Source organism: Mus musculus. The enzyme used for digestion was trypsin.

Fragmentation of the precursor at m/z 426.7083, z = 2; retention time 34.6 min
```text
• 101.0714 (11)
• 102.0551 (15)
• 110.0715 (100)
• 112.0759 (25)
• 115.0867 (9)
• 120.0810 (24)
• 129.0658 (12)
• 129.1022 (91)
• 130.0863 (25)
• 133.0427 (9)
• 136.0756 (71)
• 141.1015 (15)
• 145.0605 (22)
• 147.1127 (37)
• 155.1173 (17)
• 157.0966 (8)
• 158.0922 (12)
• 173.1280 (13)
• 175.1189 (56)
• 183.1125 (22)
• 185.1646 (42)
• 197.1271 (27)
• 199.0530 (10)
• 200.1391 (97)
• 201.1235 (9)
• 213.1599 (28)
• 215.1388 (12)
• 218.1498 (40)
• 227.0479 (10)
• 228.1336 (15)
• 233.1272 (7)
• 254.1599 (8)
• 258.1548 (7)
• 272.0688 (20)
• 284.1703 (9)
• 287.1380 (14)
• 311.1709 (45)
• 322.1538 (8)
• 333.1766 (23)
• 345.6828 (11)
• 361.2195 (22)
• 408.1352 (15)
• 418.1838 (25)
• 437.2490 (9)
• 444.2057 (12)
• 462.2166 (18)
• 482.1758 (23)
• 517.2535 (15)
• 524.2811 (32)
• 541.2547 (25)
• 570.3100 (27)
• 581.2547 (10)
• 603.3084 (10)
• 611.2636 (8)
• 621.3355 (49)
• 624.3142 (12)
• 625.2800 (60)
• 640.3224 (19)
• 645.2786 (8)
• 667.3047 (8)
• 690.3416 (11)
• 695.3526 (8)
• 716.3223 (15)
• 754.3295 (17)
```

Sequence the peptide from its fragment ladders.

Precursor m/z 426.7083, charge 2+, neutral mass 851.402 Da.

The y series goes from the C-terminus, and its starting value is water plus a proton (19.018):
y1 147.1127: +128.0949 = K
y2 218.1498: +71.0371 = A
y3 333.1766: +115.0268 = D
y4 462.2166: +129.0400 = E
y5 625.2800: +163.0634 = Y
Intact peptide (MH+) less the final y ion: 227.13 = tentatively A + R, or L/I + N, or Q + V, order unknown

That gives <gap 227.13>YEDAK; these steps do not settle the rest.

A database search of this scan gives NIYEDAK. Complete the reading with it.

227.13: NI, 227.127 by calculation
Total: 851.402 Da calculated, 851.402 Da from the precursor.

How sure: 0.99
Peak labels: 147.1127 y1 | 218.1498 y2 | 333.1766 y3 | 462.2166 y4 | 625.2800 y5 | 228.1336 b2 | 129.1022 y1-H2O | 130.0863 y1-NH3 | 201.1235 y2-NH3 | 444.2057 y4-H2O | 200.1391 a2 | 102.0551 imm(E) | 136.0756 imm(Y)